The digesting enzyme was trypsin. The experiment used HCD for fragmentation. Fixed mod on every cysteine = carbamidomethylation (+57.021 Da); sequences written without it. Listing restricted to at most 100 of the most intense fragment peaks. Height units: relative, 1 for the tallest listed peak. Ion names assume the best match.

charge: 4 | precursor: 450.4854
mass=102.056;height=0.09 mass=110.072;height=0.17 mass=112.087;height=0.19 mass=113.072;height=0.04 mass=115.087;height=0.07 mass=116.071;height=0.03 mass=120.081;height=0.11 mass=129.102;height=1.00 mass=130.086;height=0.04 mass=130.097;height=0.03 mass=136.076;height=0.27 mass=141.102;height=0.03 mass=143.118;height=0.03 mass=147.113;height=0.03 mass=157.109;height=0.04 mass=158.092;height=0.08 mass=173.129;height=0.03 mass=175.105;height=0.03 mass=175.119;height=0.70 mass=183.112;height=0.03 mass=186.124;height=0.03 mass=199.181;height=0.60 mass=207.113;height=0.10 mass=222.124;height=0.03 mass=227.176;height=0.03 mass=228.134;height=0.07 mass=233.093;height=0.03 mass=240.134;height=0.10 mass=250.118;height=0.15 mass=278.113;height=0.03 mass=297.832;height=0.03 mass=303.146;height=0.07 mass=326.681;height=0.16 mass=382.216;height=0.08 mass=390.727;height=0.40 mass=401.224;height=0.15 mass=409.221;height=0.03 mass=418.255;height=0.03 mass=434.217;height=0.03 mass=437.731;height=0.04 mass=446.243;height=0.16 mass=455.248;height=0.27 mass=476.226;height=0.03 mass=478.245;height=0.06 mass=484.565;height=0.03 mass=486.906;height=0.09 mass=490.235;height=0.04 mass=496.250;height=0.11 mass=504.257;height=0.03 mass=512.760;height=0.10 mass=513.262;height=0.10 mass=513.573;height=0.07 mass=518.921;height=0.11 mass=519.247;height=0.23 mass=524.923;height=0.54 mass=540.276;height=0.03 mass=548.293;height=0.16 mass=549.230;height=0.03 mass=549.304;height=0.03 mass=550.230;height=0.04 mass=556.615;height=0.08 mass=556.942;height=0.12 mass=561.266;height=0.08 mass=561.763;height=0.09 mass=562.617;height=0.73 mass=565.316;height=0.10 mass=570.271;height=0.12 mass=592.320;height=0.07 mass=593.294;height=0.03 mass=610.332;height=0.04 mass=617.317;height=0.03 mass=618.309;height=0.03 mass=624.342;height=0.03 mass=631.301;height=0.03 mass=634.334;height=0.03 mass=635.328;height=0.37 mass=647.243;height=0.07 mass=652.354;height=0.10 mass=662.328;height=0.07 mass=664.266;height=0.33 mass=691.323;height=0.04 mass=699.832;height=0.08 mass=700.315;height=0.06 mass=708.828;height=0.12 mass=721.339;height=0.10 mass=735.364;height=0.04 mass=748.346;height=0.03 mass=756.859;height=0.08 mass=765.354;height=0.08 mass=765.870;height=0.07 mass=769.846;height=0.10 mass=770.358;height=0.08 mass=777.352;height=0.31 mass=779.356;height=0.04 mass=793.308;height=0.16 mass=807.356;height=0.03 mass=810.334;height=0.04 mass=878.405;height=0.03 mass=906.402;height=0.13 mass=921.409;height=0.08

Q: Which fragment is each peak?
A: 175.12 [y1 +R]; 418.26 [y3 +SR]; 565.32 [y4 +F]; 652.35 [y5 +S]; 326.68 [y5(2+)]; 390.73 [y6(2+) +K]; 455.25 [y7(2+) +E]; 512.76 [y8(2+) +D]; 570.27 [y9(2+) +D]; 486.91 [y11(3+) +YR]; 524.92 [y12(3+) +N]; 562.62 [y13(3+) +I]; 227.18 [b2 +II]; 490.24 [b12(3+)]; 157.11 [y1-H2O]; 158.09 [y1-NH3]; 401.22 [y3-NH3]; 548.29 [y4-NH3]; 634.33 [y5-H2O]; 635.33 [y5-NH3]; 382.22 [y6-NH3(2+)]; 446.24 [y7-H2O(2+)]; 504.26 [y8-NH3(2+)]; 561.27 [y9-H2O(2+)]; 561.76 [y9-NH3(2+)]; 721.34 [y11-NH3(2+)]; 199.18 [a2]; 228.13 [IN internal]; 250.12 [NY-CO internal]; 278.11 [NY internal]; 434.22 [NYR internal]; 102.06 [imm(E)]; 112.09 [imm(R-NH3)]; 120.08 [imm(F)]; 136.08 [imm(Y)]; 513.26 [y8(2+)+i]

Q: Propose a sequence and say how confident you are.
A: IINYRDDEKSFSRR (confidence 99%)

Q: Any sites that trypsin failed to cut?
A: 3 in total, after R5, K9 and R13.

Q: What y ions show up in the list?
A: y1, y3, y4, y5, y6, y7, y8, y9, y11, y12 and y13.